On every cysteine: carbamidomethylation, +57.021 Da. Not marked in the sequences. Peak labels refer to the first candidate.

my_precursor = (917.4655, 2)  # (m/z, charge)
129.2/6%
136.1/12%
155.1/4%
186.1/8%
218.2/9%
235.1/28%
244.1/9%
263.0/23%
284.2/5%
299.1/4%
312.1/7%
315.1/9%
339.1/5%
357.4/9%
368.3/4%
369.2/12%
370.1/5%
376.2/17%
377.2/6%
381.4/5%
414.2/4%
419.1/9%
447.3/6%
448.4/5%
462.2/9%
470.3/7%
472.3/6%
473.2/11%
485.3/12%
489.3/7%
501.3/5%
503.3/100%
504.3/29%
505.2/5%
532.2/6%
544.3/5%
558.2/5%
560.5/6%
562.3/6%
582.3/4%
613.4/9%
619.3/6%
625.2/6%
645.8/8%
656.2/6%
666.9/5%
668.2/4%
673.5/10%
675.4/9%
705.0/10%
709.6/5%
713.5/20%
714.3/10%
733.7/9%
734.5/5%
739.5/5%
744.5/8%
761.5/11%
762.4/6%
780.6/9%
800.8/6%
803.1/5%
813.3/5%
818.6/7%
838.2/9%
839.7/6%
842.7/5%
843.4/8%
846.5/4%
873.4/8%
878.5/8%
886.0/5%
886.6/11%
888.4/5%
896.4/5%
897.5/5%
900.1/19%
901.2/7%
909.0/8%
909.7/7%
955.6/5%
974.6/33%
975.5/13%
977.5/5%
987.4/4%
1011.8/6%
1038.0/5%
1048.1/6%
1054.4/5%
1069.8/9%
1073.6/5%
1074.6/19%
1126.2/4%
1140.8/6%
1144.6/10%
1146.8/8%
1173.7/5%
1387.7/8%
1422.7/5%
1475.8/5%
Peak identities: y2+ = 218.2, a2+ = 235.1, b2+ = 263.0, b3+ = 376.2, b4+ = 447.3, y5-H2O+ = 485.3, y5+ = 503.3, y5+ isotope = 504.3, b5-NH3+ = 544.3, b6-NH3+ = 673.5, y7+ = 713.5, y7+ isotope = 714.3, b7-NH3+ = 744.5, b7+ = 761.5, b7+ isotope = 762.4, b8-NH3+ = 843.4, y8+ = 873.4, y9+ = 974.6, y9+ isotope = 975.5, y10+ = 1073.6, y11+ = 1144.6, y13+ = 1387.7
Best candidate: YVLANEAVTCPIPGMAK (confident)
Modified residues: only the fixed ones
Theoretical neutral mass: 1832.9165 Da
Precursor mass error: -0.0 ppm
Order taken from the database: Y1-V2, N5-E6, P11-I12, P13-M15, A16-K17

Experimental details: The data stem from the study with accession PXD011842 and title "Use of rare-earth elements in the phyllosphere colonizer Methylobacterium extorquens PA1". Species sampled: Methylorubrum extorquens PA1. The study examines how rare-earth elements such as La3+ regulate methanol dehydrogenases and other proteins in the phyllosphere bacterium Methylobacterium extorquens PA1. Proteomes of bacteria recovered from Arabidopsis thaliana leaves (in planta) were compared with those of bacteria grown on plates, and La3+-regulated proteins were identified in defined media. Sample details: strain: PA1; material: bacterial cells; setting: in planta (Arabidopsis thaliana phyllosphere). Enzyme used for proteolysis: trypsin. The instrument was Orbitrap Fusion, and the fragmentation method was HCD. MS2 resolution: low (0.5 m/z tolerance).